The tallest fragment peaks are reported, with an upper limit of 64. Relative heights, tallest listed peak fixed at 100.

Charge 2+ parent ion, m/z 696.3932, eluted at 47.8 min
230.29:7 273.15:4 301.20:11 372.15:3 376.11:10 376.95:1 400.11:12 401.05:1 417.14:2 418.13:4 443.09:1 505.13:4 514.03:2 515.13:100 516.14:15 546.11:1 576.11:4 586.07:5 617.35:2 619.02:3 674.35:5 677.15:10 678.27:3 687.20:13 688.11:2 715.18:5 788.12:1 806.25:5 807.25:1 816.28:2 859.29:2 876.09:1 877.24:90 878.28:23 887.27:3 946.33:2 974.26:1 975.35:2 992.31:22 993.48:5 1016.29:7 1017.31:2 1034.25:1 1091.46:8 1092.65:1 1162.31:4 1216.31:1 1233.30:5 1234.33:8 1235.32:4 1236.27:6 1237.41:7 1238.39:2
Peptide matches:
#1 (+229.16)-AVDAETAEK(+229.16) - 0.99
PTMs: a TMT 6/10/11-plex tag on the N-terminus and a TMT 6/10/11-plex tag on K9 | Theoretical neutral mass: 1390.7710 Da | Matched intensity: 80% | Backbone bonds with an ion: 8 of 8 | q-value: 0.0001 | Protein: Immunoglobulin G-binding protein G (spg, P06654) | Residues: 316-324 | Measured neutral mass: 1390.772 Da | Residues the ladder does not order: none
Fragment annotation:
376.11 → y1
505.13 → y2
576.11 → y3
677.15 → y4
806.25 → y5
877.24 → y6
992.31 → y7
1091.46 → y8
301.20 → b1
400.11 → b2
515.13 → b3
586.07 → b4
715.18 → b5
816.28 → b6
887.27 → b7
1016.29 → b8
273.15 → a1
372.15 → a2
376.95 → y1+i
401.05 → b2+i
516.14 → b3+i
678.27 → y4+i
807.25 → y5+i
878.28 → y6+i
993.48 → y7+i
1017.31 → b8+i
1092.65 → y8+i

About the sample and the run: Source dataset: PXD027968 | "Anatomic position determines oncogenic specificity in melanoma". Sample organism: Homo sapiens. Conditions of this sample: strain: WM3918; material: melanoma cells; genotype: CRKL overexpression; extract: anti-V5 immunoprecipitation; multiplexed groups: V5-tagged CRKL bait (6 replicates) and untagged CRKL control (5 replicates). The proteins had been digested by trypsin. Note that the data were acquired on Orbitrap Fusion Lumos with CID fragmentation. Low-resolution MS/MS; allow 0.5 m/z on fragment masses.